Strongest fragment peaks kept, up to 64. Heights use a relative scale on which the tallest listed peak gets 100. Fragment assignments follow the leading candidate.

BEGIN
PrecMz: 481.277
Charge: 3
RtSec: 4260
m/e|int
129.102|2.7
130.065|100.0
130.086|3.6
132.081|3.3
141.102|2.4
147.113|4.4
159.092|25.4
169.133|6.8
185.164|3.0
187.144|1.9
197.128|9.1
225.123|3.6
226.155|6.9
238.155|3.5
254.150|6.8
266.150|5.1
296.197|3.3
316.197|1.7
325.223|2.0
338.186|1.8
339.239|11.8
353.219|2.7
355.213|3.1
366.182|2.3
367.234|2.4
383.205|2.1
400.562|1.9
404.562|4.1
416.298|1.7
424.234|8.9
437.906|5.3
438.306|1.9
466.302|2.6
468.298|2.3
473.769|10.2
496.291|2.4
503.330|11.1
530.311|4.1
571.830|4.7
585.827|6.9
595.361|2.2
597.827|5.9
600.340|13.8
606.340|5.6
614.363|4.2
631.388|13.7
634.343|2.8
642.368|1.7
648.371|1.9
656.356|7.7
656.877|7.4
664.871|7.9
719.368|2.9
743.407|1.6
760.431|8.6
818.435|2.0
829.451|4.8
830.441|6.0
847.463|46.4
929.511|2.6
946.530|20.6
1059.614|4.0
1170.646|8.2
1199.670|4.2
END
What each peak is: y(1) = 147.113; y(3) = 416.298; y(4) = 503.330; y(5) = 631.388; y(5)^2 = 316.197; y(6) = 760.431; y(7) = 847.463; y(7)^2 = 424.234; y(8) = 946.530; y(8)^2 = 473.769; y(9) = 1059.614; y(9)^2 = 530.311; y(10)^2 = 571.830; y(11)^2 = 664.871; b(3) = 383.205; b(4) = 496.291; b(5) = 595.361; y(1)-18 = 129.102; y(1)-17 = 130.086; y(5)-17 = 614.363; y(6)-17 = 743.407; y(7)-18 = 829.451; y(7)-17 = 830.441; y(8)-17 = 929.511; y(11)-17^2 = 656.356; a(3) = 355.213; a(4) = 468.298; int(T(-18.01)L-28) = 169.133; int(T(-18.01)L) = 197.128; int(T(-18.01)LV) = 296.197; imm W = 159.092
Sequence: LWT(-18.01)LVSEQSRLK
Chance of being right: 90%
Chemical formula: C66H108N18O18
Matched intensity: 50%
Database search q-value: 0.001
Precursor neutral mass: 1440.809 Da
Stretches of unproven order: R10-L11

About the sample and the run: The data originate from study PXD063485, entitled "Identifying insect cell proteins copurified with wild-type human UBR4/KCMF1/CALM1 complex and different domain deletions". organism=Trichoplusia ni. Protease for the digest: trypsin. Acquisition details: instrument Orbitrap Exploris 480, fragmentation HCD.